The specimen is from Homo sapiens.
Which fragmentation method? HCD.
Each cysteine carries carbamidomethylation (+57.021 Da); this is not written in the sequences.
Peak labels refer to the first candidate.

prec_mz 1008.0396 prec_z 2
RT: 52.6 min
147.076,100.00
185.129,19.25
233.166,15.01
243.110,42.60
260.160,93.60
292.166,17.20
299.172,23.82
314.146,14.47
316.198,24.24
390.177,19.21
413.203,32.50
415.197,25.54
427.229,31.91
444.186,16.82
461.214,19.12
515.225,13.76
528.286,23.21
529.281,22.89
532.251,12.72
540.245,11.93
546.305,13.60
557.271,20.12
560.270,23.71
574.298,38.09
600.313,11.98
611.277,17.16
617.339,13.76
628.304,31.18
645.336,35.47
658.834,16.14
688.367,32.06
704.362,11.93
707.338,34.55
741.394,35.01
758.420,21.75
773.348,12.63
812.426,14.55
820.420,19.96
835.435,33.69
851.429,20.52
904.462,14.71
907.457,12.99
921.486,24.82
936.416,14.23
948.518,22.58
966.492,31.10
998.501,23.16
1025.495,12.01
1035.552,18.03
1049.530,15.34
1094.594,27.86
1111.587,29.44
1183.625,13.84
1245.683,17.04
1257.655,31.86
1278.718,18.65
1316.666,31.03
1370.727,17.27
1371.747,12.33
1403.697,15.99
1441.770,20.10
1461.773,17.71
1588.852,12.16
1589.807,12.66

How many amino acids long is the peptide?
Residues: 17.

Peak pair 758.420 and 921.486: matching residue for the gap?
They sit 163.066 apart, and that matches tyrosine (Y) (residue mass 163.063).

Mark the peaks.
  147.08 y1 +Q
  260.16 y2 +L
  966.49 y8
  1094.59 y9 +K
  1257.66 y10 +Y
  1370.73 y11 +I
  1441.77 y12 +A
  1588.85 y13 +F
  185.13 b2 +LA
  299.17 b3 +N
  427.23 b4 +Q
  574.30 b5 +F
  645.34 b6 +A
  758.42 b7 +I
  921.49 b8 +Y
  1461.77 b13
  851.43 y7-H2O
  907.46 y15-NH3 2+
  557.27 b5-NH3
  628.30 b6-NH3
  741.39 b7-NH3
  904.46 b8-NH3
  546.31 a5
  617.34 a6
  243.11 internal NQ
  292.17 internal YK
  314.15 internal ANQ
  390.18 internal NQF
  413.20 internal PVTD
  461.21 internal ANQF
  560.27 internal PVTDF
  707.34 internal PVTDFF

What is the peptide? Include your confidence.
LANQFAIYKPVTDFFLQ, probability 99%

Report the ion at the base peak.
m/z 147.076: y1, the last residue (Q), charge 1+.

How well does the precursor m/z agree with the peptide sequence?
m/z calculated: 1008.0355. Resulting error: +4.1 ppm.

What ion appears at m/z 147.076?
m/z 147.076 is labelled y1, which refers to the last residue (Q), charge 1+.

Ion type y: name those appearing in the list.
y1, y2, y8, y9, y10, y11, y12 and y13.